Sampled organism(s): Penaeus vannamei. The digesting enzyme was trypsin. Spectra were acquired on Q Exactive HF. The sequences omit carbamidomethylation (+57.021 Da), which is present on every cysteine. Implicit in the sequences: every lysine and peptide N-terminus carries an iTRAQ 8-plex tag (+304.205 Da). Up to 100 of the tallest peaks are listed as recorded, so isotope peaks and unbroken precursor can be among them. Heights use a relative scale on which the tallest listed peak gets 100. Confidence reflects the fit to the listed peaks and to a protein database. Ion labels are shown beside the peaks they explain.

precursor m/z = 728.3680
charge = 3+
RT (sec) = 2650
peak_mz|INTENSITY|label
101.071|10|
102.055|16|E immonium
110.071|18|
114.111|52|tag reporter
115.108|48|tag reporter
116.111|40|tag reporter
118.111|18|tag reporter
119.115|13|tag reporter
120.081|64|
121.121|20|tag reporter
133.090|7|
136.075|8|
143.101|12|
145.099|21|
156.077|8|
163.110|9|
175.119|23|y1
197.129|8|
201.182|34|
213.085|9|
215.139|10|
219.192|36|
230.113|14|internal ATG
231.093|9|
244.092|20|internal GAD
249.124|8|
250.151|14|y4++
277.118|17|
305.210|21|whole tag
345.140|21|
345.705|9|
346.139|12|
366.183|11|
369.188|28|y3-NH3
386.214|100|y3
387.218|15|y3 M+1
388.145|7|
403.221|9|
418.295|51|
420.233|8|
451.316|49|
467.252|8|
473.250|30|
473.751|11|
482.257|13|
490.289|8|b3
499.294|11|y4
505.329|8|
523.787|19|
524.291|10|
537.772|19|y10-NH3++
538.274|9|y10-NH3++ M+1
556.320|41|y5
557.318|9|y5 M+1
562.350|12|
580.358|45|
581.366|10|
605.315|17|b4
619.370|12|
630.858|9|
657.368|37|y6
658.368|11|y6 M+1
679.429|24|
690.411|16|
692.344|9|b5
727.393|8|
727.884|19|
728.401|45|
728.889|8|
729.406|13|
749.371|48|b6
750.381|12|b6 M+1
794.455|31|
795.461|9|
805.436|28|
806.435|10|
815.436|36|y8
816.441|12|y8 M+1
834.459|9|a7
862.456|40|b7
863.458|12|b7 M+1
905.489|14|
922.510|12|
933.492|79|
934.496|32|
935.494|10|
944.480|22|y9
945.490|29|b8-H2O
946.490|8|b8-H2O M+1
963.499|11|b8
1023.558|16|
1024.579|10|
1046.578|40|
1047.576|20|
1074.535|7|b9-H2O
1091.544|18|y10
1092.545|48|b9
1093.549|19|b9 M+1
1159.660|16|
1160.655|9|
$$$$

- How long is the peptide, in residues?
  The peptide has 19 residues.

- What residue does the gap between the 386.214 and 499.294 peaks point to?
  Observed 113.080, residue mass 113.084, matched to leucine or isoleucine (L/I).

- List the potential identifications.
  - GGADSGLTEFESATGIPNR | 99%

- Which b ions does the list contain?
  b3, b4, b5, b6, b7, b8 and b9.